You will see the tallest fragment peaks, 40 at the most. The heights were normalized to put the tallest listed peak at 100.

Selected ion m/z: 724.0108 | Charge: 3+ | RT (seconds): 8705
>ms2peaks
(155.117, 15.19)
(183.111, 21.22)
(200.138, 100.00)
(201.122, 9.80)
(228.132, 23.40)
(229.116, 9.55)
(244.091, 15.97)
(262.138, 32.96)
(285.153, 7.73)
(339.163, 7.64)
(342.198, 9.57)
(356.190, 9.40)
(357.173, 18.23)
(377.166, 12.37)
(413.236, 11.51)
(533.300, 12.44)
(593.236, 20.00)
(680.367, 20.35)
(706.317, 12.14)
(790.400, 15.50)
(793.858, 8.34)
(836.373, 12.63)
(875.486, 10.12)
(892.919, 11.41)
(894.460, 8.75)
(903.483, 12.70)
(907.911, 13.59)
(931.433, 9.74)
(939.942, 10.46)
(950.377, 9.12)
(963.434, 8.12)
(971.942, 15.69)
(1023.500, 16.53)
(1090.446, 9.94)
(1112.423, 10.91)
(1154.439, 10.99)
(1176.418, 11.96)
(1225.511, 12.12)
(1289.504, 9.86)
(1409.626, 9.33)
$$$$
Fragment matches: nothing assigned
Candidate: no reliable match
Measured neutral mass: 2169.011 Da

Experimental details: enzyme=trypsin. The experiment used Q Exactive as its mass spectrometer.